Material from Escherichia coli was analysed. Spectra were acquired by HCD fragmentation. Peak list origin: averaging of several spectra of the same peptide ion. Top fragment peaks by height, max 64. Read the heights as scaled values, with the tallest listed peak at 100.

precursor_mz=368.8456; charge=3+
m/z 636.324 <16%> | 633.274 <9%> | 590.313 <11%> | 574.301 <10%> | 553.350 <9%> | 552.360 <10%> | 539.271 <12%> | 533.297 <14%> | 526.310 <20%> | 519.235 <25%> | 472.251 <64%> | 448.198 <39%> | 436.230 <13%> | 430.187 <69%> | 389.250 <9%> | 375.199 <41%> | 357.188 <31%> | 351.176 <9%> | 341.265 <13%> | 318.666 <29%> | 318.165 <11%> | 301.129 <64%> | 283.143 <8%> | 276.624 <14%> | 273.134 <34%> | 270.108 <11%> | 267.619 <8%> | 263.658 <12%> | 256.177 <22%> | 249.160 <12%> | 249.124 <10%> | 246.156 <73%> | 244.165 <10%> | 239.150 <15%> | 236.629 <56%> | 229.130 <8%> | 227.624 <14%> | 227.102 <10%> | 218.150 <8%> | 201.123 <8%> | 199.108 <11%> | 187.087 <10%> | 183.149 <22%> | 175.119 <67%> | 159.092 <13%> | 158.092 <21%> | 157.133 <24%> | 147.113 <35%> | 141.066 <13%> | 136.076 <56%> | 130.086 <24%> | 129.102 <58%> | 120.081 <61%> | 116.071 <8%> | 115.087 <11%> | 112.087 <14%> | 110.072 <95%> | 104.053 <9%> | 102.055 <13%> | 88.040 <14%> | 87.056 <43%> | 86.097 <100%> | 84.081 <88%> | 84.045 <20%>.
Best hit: HYFANPEAR (prob. 99%)
Elemental formula: C50H69N15O14 | Intensity explained: 56% | Bonds covered: 7 of 8 | Protein: Fatty acid metabolism regulator protein (fadR, P0A8V6) | Position in protein: 178-186 | Taxon: Escherichia coli
Peak identities: 110.072 is imm. H; 246.156 is y2; 430.187 is b7++; 175.119 is y1; 301.129 is b2; 472.251 is y4; 120.081 is imm. F; 236.629 is y4++; 136.076 is imm. Y; 87.056 is imm. N; 375.199 is y3; 448.198 is b3; 273.134 is a2; 357.188 is y3-H2O; 519.235 is b4; 158.092 is y1-NH3; 84.045 is imm. E-H2O; 112.087 is imm. R-NH3; 227.624 is y4-H2O++; 102.055 is imm. E; 199.108 is internal-PE-CO; 227.102 is internal-PE; 633.274 is b5; 283.143 is internal-ANP; 229.130 is y2-NH3